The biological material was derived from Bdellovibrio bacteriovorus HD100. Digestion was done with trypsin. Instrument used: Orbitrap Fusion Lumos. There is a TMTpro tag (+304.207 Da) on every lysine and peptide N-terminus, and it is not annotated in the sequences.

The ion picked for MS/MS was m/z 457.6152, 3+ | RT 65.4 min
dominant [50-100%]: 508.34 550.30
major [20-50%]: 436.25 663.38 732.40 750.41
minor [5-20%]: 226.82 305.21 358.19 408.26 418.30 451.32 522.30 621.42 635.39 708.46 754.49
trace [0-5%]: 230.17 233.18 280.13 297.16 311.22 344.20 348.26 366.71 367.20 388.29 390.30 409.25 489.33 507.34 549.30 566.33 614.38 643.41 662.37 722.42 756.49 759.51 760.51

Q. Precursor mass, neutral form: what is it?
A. Multiplying (m/z − 1.00728) by 3 gives a neutral mass of 1369.824 Da.

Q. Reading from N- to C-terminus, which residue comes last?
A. It is lysine (K).

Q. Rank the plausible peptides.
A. MNLSIGK, 0.99

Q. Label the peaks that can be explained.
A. 305.21 intact tag, 311.22 y3²⁺, 408.26 a1, 436.25 b1, 451.32 y1, 508.34 y2, 522.30 a2, 550.30 b2, 621.42 y3, 635.39 a3, 663.38 b3, 708.46 y4, 722.42 a4, 732.40 b4-H2O, 750.41 b4